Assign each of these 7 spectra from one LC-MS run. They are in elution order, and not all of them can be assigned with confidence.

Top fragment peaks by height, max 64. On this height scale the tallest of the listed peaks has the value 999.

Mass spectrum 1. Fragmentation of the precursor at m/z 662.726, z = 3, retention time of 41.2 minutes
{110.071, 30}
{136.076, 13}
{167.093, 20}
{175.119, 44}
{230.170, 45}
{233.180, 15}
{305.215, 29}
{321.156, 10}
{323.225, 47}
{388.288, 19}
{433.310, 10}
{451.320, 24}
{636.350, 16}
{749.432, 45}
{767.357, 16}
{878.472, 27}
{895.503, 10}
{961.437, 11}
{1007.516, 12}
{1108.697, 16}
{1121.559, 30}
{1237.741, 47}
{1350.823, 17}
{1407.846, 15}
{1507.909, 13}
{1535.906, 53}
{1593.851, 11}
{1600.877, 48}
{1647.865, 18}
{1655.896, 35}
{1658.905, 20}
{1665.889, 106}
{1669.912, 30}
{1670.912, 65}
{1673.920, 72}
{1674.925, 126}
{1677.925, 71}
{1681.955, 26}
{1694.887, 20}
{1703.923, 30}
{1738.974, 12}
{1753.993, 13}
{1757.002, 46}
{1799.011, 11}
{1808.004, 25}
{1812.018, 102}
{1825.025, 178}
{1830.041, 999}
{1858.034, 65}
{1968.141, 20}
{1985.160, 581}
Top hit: K[TMTpro]K[TMTpro]NEELGQLYR
Chance of being right: 0.70
Could also be: [TMTpro]-KK[TMTpro]NEELGQLYR, 0.20
Peak annotations (best match):
{110.071, 30} unknown
{136.076, 13} Y immonium
{167.093, 20} unknown
{175.119, 44} y1+
{230.170, 45} unknown
{233.180, 15} unknown
{305.215, 29} intact tag
{321.156, 10} y2-NH3+
{323.225, 47} unknown
{388.288, 19} unknown
{433.310, 10} b2++
{451.320, 24} unknown
{636.350, 16} y5+
{749.432, 45} y6+
{767.357, 16} unknown
{878.472, 27} y7+
{895.503, 10} unknown
{961.437, 11} unknown
{1007.516, 12} y8+
{1108.697, 16} b4+
{1121.559, 30} y9+
{1237.741, 47} b5+
{1350.823, 17} b6+
{1407.846, 15} b7+
{1507.909, 13} a8+
{1535.906, 53} b8+
{1593.851, 11} unknown
{1600.877, 48} unknown
{1647.865, 18} unknown
{1655.896, 35} unknown
{1658.905, 20} unknown
{1665.889, 106} unknown
{1669.912, 30} unknown
{1670.912, 65} unknown
{1673.920, 72} unknown
{1674.925, 126} unknown
{1677.925, 71} unknown
{1681.955, 26} unknown
{1694.887, 20} unknown
{1703.923, 30} unknown
{1738.974, 12} unknown
{1753.993, 13} unknown
{1757.002, 46} unknown
{1799.011, 11} unknown
{1808.004, 25} unknown
{1812.018, 102} unknown
{1825.025, 178} unknown
{1830.041, 999} unknown
{1858.034, 65} unknown
{1968.141, 20} unknown
{1985.160, 581} unknown

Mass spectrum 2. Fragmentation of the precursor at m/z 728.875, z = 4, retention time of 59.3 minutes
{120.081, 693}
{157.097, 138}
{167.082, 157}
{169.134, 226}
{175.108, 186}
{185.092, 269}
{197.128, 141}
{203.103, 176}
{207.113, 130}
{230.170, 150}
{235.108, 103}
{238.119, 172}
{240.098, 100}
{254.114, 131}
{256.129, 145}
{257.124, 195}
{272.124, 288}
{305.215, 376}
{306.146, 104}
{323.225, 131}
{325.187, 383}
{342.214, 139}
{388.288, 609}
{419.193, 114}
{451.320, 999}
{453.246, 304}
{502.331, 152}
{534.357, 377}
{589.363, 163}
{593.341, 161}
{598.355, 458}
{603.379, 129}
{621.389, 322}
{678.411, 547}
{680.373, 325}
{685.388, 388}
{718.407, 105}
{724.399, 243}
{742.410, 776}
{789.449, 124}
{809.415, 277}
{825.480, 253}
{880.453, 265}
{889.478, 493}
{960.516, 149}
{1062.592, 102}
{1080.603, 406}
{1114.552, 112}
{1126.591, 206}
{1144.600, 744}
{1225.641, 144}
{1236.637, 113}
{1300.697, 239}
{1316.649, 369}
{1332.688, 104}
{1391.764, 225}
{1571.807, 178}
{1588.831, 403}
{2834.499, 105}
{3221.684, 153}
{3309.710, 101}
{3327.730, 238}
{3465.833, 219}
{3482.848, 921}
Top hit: TTSFAESC[Carbamidomethyl]K[TMTpro]PVQQPSAFGSM[Oxidation]K[TMTpro]
Chance of being right: 0.90
Could also be: nothing close
Modified residues: carbamidomethylation on C8, a TMTpro tag on K9, oxidation on M20 and a TMTpro tag on K21 | Molecular formula: C114[13C]14H204N28[15N]4O40S2
Peak annotations:
{120.081, 693} F immonium
{157.097, 138} unknown
{167.082, 157} unknown
{169.134, 226} unknown
{175.108, 186} a2+
{185.092, 269} b2-H2O+
{197.128, 141} unknown
{203.103, 176} b2+
{207.113, 130} unknown
{230.170, 150} unknown
{235.108, 103} unknown
{238.119, 172} int. PSA-H2O
{240.098, 100} unknown
{254.114, 131} unknown
{256.129, 145} int. PSA
{257.124, 195} unknown
{272.124, 288} b3-H2O+
{305.215, 376} intact tag
{306.146, 104} int. SFA
{323.225, 131} unknown
{325.187, 383} int. PVQ
{342.214, 139} unknown
{388.288, 609} unknown
{419.193, 114} b4-H2O+
{451.320, 999} y1+
{453.246, 304} int. PVQQ
{502.331, 152} unknown
{534.357, 377} y2-CH4SO+
{589.363, 163} unknown
{593.341, 161} unknown
{598.355, 458} y2+
{603.379, 129} unknown
{621.389, 322} y3-CH4SO+
{678.411, 547} y4-CH4SO+
{680.373, 325} int. SC[Carbamidomethyl]K[TMTpro]
{685.388, 388} y3+
{718.407, 105} unknown
{724.399, 243} y4-H2O+
{742.410, 776} y4+
{789.449, 124} unknown
{809.415, 277} int. ESC[Carbamidomethyl]K[TMTpro]
{825.480, 253} y5-CH4SO+
{880.453, 265} unknown
{889.478, 493} y5+
{960.516, 149} y6+
{1062.592, 102} unknown
{1080.603, 406} y8-CH4SO+
{1114.552, 112} b18++
{1126.591, 206} y8-H2O+
{1144.600, 744} y8+
{1225.641, 144} unknown
{1236.637, 113} unknown
{1300.697, 239} unknown
{1316.649, 369} b9+
{1332.688, 104} unknown
{1391.764, 225} unknown
{1571.807, 178} unknown
{1588.831, 403} unknown
{2834.499, 105} unknown
{3221.684, 153} unknown
{3309.710, 101} unknown
{3327.730, 238} unknown
{3465.833, 219} unknown
{3482.848, 921} unknown

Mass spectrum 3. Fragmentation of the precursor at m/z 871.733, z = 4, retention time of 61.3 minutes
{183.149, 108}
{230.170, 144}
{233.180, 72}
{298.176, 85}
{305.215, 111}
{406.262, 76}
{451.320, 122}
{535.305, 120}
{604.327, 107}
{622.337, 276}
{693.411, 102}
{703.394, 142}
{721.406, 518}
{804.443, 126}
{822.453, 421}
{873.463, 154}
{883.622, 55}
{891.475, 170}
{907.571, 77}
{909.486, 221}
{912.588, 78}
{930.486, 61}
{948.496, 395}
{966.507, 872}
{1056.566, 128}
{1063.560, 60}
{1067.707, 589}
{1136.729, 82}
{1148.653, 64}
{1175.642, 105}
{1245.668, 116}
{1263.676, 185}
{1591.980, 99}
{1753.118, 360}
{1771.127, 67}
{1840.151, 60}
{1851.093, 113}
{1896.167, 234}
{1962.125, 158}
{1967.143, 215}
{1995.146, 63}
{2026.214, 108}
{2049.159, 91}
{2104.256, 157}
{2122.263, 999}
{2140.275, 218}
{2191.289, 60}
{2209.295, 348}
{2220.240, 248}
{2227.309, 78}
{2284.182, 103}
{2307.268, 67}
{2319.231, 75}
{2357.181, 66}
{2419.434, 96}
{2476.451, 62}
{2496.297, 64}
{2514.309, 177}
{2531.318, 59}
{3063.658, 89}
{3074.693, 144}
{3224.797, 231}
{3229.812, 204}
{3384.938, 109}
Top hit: [TMTpro]-TESVTSGPLSPEGSPSK[TMTpro]S[Phospho]PSK[TMTpro]K[TMTpro]
Chance of being right: 0.90
Could also be: [TMTpro]-TESVTSGPLSPEGS[Phospho]PSK[TMTpro]SPSK[TMTpro]K[TMTpro], 0.05
Modified residues: a TMTpro tag on the N-terminus, a TMTpro tag on K17, phosphorylation on S18, a TMTpro tag on K21 and a TMTpro tag on K22 | Molecular formula: C124[13C]28H256N29[15N]8O51P
Peak annotations (best match):
{183.149, 108} unknown
{230.170, 144} unknown
{233.180, 72} unknown
{298.176, 85} int. PLS
{305.215, 111} intact tag
{406.262, 76} b1+
{451.320, 122} y1+
{535.305, 120} b2+
{604.327, 107} b3-H2O+
{622.337, 276} b3+
{693.411, 102} a4+
{703.394, 142} b4-H2O+
{721.406, 518} b4+
{804.443, 126} b5-H2O+
{822.453, 421} b5+
{873.463, 154} unknown
{883.622, 55} y2+
{891.475, 170} b6-H2O+
{907.571, 77} unknown
{909.486, 221} b6+
{912.588, 78} unknown
{930.486, 61} unknown
{948.496, 395} b7-H2O+
{966.507, 872} b7+
{1056.566, 128} unknown
{1063.560, 60} b8+
{1067.707, 589} y4+
{1136.729, 82} y5-H3PO4+
{1148.653, 64} unknown
{1175.642, 105} unknown
{1245.668, 116} b10-H2O+
{1263.676, 185} b10+
{1591.980, 99} unknown
{1753.118, 360} y8-H3PO4+
{1771.127, 67} unknown
{1840.151, 60} y9-H3PO4+
{1851.093, 113} y8+
{1896.167, 234} unknown
{1962.125, 158} unknown
{1967.143, 215} unknown
{1995.146, 63} y10+
{2026.214, 108} y11-H3PO4+
{2049.159, 91} unknown
{2104.256, 157} unknown
{2122.263, 999} unknown
{2140.275, 218} unknown
{2191.289, 60} unknown
{2209.295, 348} unknown
{2220.240, 248} unknown
{2227.309, 78} unknown
{2284.182, 103} unknown
{2307.268, 67} unknown
{2319.231, 75} b18-H3PO4+
{2357.181, 66} unknown
{2419.434, 96} unknown
{2476.451, 62} unknown
{2496.297, 64} unknown
{2514.309, 177} unknown
{2531.318, 59} unknown
{3063.658, 89} unknown
{3074.693, 144} unknown
{3224.797, 231} unknown
{3229.812, 204} unknown
{3384.938, 109} unknown

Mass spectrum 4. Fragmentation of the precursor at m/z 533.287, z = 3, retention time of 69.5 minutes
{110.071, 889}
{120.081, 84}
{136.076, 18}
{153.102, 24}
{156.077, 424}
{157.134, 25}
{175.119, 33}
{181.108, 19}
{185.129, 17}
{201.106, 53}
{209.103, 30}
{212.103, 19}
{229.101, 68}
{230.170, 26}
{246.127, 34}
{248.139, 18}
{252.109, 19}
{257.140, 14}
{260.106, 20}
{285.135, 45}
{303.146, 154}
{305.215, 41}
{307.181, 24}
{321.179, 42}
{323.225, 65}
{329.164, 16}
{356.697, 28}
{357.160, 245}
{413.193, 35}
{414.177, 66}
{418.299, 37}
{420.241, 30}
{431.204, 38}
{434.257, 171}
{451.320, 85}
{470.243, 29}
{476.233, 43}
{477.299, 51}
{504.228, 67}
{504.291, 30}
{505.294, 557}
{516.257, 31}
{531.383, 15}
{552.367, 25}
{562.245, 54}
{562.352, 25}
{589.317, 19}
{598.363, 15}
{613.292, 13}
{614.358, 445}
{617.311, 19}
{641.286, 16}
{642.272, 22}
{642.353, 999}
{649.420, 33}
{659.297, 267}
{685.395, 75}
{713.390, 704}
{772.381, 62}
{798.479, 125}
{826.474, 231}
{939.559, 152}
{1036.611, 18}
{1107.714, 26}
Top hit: [TMTpro]-EAHAILPMQFH
Chance of being right: 0.99
Could also be: nothing close
Modified residues: a TMTpro tag on the N-terminus | Molecular formula: C67[13C]7H113N17[15N]2O18S
Peak annotations:
{110.071, 889} H immonium
{120.081, 84} F immonium
{136.076, 18} unknown
{153.102, 24} unknown
{156.077, 424} y1+
{157.134, 25} int. AI-CO
{175.119, 33} unknown
{181.108, 19} int. AH-CO
{185.129, 17} int. AI
{201.106, 53} int. PM-CO
{209.103, 30} int. AH
{212.103, 19} unknown
{229.101, 68} int. PM
{230.170, 26} unknown
{246.127, 34} unknown
{248.139, 18} unknown
{252.109, 19} unknown
{257.140, 14} unknown
{260.106, 20} int. MQ
{285.135, 45} y2-H2O+
{303.146, 154} y2+
{305.215, 41} intact tag
{307.181, 24} unknown
{321.179, 42} unknown
{323.225, 65} unknown
{329.164, 16} unknown
{356.697, 28} unknown
{357.160, 245} int. PMQ
{413.193, 35} y3-H2O+
{414.177, 66} y3-NH3+
{418.299, 37} unknown
{420.241, 30} unknown
{431.204, 38} y3+
{434.257, 171} b1+
{451.320, 85} unknown
{470.243, 29} y8-NH3++
{476.233, 43} unknown
{477.299, 51} a2+
{504.228, 67} int. PMQF
{504.291, 30} unknown
{505.294, 557} b2+
{516.257, 31} unknown
{531.383, 15} unknown
{552.367, 25} unknown
{562.245, 54} y4+
{562.352, 25} unknown
{589.317, 19} unknown
{598.363, 15} unknown
{613.292, 13} unknown
{614.358, 445} a3+
{617.311, 19} unknown
{641.286, 16} unknown
{642.272, 22} y5-NH3+
{642.353, 999} b3+
{649.420, 33} unknown
{659.297, 267} y5+
{685.395, 75} a4+
{713.390, 704} b4+
{772.381, 62} y6+
{798.479, 125} a5+
{826.474, 231} b5+
{939.559, 152} b6+
{1036.611, 18} b7+
{1107.714, 26} unknown

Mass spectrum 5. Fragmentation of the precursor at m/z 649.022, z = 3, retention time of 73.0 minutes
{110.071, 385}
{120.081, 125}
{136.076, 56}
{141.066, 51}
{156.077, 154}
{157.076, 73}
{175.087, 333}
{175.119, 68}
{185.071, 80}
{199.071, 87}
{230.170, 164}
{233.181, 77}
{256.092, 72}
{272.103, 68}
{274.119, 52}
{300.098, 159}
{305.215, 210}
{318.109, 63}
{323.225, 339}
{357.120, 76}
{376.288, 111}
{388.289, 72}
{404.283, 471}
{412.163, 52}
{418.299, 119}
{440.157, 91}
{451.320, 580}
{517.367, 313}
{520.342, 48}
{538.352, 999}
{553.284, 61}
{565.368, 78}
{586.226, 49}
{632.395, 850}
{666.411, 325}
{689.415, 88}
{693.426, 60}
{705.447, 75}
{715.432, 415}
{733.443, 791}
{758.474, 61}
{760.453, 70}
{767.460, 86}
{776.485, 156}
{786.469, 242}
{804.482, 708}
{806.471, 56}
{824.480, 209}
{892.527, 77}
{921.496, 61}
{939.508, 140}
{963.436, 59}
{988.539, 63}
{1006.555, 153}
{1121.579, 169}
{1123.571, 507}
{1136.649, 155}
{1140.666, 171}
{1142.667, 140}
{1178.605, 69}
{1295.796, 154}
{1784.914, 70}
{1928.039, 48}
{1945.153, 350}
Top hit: [TMTpro]-VLDTAW[Oxidation]DGTQSK[TMTpro]
Chance of being right: 0.90
Could also be: nothing close
Modified residues: a TMTpro tag on the N-terminus, oxidation on W6 and a TMTpro tag on K12 | Molecular formula: C73[13C]14H139N17[15N]4O28
Peak annotations:
{110.071, 385} unknown
{120.081, 125} unknown
{136.076, 56} unknown
{141.066, 51} unknown
{156.077, 154} unknown
{157.076, 73} unknown
{175.087, 333} unknown
{175.119, 68} unknown
{185.071, 80} unknown
{199.071, 87} unknown
{230.170, 164} unknown
{233.181, 77} unknown
{256.092, 72} unknown
{272.103, 68} unknown
{274.119, 52} int. AW[Oxidation]
{300.098, 159} unknown
{305.215, 210} intact tag
{318.109, 63} int. W[Oxidation]D
{323.225, 339} unknown
{357.120, 76} unknown
{376.288, 111} a1+
{388.289, 72} unknown
{404.283, 471} b1+
{412.163, 52} unknown
{418.299, 119} unknown
{440.157, 91} unknown
{451.320, 580} y1+
{517.367, 313} b2+
{520.342, 48} y2-H2O+
{538.352, 999} y2+
{553.284, 61} unknown
{565.368, 78} unknown
{586.226, 49} unknown
{632.395, 850} b3+
{666.411, 325} y3+
{689.415, 88} unknown
{693.426, 60} unknown
{705.447, 75} a4+
{715.432, 415} b4-H2O+
{733.443, 791} b4+
{758.474, 61} unknown
{760.453, 70} unknown
{767.460, 86} y4+
{776.485, 156} a5+
{786.469, 242} b5-H2O+
{804.482, 708} b5+
{806.471, 56} y5-H2O+
{824.480, 209} y5+
{892.527, 77} unknown
{921.496, 61} y6-H2O+
{939.508, 140} y6+
{963.436, 59} unknown
{988.539, 63} b6-H2O+
{1006.555, 153} b6+
{1121.579, 169} b7+
{1123.571, 507} y7-H2O+
{1136.649, 155} unknown
{1140.666, 171} unknown
{1142.667, 140} unknown
{1178.605, 69} b8+
{1295.796, 154} unknown
{1784.914, 70} unknown
{1928.039, 48} unknown
{1945.153, 350} unknown

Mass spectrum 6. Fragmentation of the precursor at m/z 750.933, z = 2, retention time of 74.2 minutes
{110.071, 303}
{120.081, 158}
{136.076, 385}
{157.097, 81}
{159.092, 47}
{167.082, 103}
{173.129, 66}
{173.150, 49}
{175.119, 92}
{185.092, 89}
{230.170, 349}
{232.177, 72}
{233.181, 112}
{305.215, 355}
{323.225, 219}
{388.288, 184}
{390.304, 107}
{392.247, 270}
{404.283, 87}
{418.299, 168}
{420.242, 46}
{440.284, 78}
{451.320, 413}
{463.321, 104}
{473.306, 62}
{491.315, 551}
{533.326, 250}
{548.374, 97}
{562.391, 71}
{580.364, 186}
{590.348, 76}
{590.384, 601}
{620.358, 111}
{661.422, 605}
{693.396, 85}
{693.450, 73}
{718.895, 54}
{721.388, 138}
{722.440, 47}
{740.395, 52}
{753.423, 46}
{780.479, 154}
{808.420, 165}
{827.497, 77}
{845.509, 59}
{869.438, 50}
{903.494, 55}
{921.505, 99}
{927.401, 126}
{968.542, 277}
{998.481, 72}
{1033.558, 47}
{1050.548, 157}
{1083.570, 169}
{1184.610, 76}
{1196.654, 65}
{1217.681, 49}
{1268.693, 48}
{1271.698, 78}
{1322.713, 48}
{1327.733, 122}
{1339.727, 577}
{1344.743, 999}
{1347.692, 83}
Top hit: [TMTpro]-IN[Deamidated]GMSIEK[TMTpro]
Chance of being right: 0.99
Could also be: nothing close
Modified residues: a TMTpro tag on the N-terminus, deamidation on N2 and a TMTpro tag on K8 | Molecular formula: C53[13C]14H115N11[15N]4O20S
Peak annotations:
{110.071, 303} unknown
{120.081, 158} unknown
{136.076, 385} unknown
{157.097, 81} unknown
{159.092, 47} unknown
{167.082, 103} unknown
{173.129, 66} unknown
{173.150, 49} unknown
{175.119, 92} unknown
{185.092, 89} unknown
{230.170, 349} unknown
{232.177, 72} unknown
{233.181, 112} unknown
{305.215, 355} intact tag
{323.225, 219} unknown
{388.288, 184} unknown
{390.304, 107} a1+
{392.247, 270} unknown
{404.283, 87} unknown
{418.299, 168} b1+
{420.242, 46} unknown
{440.284, 78} unknown
{451.320, 413} y1+
{463.321, 104} unknown
{473.306, 62} unknown
{491.315, 551} unknown
{533.326, 250} b2+
{548.374, 97} unknown
{562.391, 71} unknown
{580.364, 186} y2+
{590.348, 76} b3+
{590.384, 601} unknown
{620.358, 111} unknown
{661.422, 605} unknown
{693.396, 85} a4+
{693.450, 73} y3+
{718.895, 54} unknown
{721.388, 138} b4+
{722.440, 47} unknown
{740.395, 52} unknown
{753.423, 46} unknown
{780.479, 154} y4+
{808.420, 165} b5+
{827.497, 77} unknown
{845.509, 59} unknown
{869.438, 50} unknown
{903.494, 55} b6-H2O+
{921.505, 99} b6+
{927.401, 126} unknown
{968.542, 277} y6+
{998.481, 72} unknown
{1033.558, 47} unknown
{1050.548, 157} b7+
{1083.570, 169} y7+
{1184.610, 76} unknown
{1196.654, 65} unknown
{1217.681, 49} unknown
{1268.693, 48} unknown
{1271.698, 78} unknown
{1322.713, 48} unknown
{1327.733, 122} unknown
{1339.727, 577} unknown
{1344.743, 999} unknown
{1347.692, 83} unknown

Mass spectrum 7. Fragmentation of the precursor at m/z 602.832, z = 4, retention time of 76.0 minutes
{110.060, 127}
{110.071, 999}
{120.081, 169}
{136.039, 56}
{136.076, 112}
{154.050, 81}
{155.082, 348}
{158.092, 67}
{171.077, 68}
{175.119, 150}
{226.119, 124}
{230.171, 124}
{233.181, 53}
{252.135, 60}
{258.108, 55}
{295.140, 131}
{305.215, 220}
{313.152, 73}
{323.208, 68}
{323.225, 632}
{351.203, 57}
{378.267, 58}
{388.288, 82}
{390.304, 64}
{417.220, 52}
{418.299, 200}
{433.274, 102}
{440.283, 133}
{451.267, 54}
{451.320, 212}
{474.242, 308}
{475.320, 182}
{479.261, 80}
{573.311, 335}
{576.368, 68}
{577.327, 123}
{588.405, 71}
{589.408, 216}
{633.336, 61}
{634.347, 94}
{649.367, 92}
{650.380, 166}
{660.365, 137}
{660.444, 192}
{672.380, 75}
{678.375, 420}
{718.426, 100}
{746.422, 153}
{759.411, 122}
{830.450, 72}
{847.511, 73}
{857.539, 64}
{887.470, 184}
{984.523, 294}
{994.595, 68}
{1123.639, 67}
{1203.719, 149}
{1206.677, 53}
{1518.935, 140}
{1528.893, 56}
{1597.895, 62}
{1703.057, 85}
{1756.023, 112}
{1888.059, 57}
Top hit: [TMTpro]-QSGTPPGVGAPGIPGASVVGGAGGR via the M+1 peak
Chance of being right: 0.99
Could also be: nothing close
Modified residues: a TMTpro tag on the N-terminus | Molecular formula: C97[13C]7H172N30[15N]2O33
Peak annotations:
{110.060, 127} unknown
{110.071, 999} unknown
{120.081, 169} unknown
{136.039, 56} unknown
{136.076, 112} unknown
{154.050, 81} unknown
{155.082, 348} unknown
{158.092, 67} y1-NH3+
{171.077, 68} unknown
{175.119, 150} y1+
{226.119, 124} int. GAP
{230.171, 124} unknown
{233.181, 53} unknown
{252.135, 60} int. PPG
{258.108, 55} unknown
{295.140, 131} unknown
{305.215, 220} intact tag
{313.152, 73} int. PGAS
{323.208, 68} unknown
{323.225, 632} unknown
{351.203, 57} int. PPGV
{378.267, 58} unknown
{388.288, 82} unknown
{390.304, 64} unknown
{417.220, 52} y5+
{418.299, 200} unknown
{433.274, 102} b1+
{440.283, 133} unknown
{451.267, 54} unknown
{451.320, 212} unknown
{474.242, 308} y6+
{475.320, 182} unknown
{479.261, 80} int. PPGVGA
{573.311, 335} y7+
{576.368, 68} unknown
{577.327, 123} b3+
{588.405, 71} unknown
{589.408, 216} unknown
{633.336, 61} unknown
{634.347, 94} unknown
{649.367, 92} unknown
{650.380, 166} a4+
{660.365, 137} b4-H2O+
{660.444, 192} unknown
{672.380, 75} y8+
{678.375, 420} b4+
{718.426, 100} unknown
{746.422, 153} unknown
{759.411, 122} y9+
{830.450, 72} y10+
{847.511, 73} unknown
{857.539, 64} unknown
{887.470, 184} y11+
{984.523, 294} y12+
{994.595, 68} unknown
{1123.639, 67} unknown
{1203.719, 149} unknown
{1206.677, 53} unknown
{1518.935, 140} unknown
{1528.893, 56} unknown
{1597.895, 62} unknown
{1703.057, 85} unknown
{1756.023, 112} unknown
{1888.059, 57} unknown

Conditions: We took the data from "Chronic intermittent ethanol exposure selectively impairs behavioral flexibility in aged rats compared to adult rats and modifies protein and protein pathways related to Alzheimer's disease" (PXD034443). The material is from Rattus norvegicus. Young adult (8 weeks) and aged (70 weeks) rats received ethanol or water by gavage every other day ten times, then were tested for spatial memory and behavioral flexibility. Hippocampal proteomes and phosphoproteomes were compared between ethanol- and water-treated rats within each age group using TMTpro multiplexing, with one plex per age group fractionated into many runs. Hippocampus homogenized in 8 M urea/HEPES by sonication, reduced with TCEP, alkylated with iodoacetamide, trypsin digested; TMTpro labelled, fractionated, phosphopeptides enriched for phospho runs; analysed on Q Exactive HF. Sample details: material: hippocampus; time: young adult (8 weeks old at start); tmt mix: ethanol gavage and water gavage rats; fraction: 3. Digestion of the proteins employed trypsin. The instrument used was Q Exactive HF.